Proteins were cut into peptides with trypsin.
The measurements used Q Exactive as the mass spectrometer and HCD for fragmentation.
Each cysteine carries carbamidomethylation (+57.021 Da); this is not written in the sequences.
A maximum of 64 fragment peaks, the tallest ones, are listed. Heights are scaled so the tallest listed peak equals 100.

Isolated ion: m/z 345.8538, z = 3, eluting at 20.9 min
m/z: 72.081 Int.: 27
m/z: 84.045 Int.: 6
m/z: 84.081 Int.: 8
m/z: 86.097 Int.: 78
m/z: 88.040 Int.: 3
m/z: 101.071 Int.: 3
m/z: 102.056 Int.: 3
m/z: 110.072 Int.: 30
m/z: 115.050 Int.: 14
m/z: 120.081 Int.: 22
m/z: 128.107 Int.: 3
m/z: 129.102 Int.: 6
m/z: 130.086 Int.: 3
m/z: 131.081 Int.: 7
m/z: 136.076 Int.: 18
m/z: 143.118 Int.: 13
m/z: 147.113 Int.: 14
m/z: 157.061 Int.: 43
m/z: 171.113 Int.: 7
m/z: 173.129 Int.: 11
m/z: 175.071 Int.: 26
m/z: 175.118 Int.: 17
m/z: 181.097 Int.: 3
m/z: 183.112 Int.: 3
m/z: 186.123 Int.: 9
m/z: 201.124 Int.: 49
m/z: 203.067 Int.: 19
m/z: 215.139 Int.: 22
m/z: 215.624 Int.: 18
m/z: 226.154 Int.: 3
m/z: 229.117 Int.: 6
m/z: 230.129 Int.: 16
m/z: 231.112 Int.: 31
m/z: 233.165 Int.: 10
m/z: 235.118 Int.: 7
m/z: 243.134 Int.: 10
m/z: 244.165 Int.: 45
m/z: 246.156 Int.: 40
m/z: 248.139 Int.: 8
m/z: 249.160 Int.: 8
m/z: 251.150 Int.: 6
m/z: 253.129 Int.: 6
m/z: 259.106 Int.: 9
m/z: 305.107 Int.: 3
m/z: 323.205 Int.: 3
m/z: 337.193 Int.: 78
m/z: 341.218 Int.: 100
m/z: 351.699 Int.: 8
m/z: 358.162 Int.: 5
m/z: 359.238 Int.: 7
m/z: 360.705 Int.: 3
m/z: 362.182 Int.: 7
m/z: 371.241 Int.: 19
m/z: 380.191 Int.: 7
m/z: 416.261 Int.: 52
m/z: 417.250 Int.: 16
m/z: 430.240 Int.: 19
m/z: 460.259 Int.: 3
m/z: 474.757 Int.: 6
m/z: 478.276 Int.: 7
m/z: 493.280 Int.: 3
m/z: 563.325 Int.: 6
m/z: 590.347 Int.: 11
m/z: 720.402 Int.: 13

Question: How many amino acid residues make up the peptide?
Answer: Length: 9 residues.

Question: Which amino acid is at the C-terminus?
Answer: It is lysine (K).

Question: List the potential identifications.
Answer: SDLELHPPK
Estimated confidence: firm, 99%

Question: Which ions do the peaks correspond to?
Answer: 84.045 Imm-E-H2O; 84.081 Imm-K-NH3; 86.097 Imm-L/I; 88.040 Imm-D; 102.056 Imm-E; 110.072 Imm-H; 129.102 y1-H2O; 130.086 y1-NH3; 147.113 y1; 171.113 y3++; 175.071 a2; 203.067 b2; 226.154 y2-H2O; 244.165 y2; 323.205 y3-H2O; 341.218 y3; 351.699 y6-H2O++; 358.162 internal-DLE; 360.705 y6++; 362.182 internal-ELH-H2O; 380.191 internal-ELH; 417.250 y7++; 474.757 y8++; 478.276 y4; 493.280 internal-LELH; 720.402 y6

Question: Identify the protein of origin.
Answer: Cytochrome c1, heme protein, mitochondrial (PSYICH_LOCUS10182, A0A9P0D3K0), residues 66 to 74.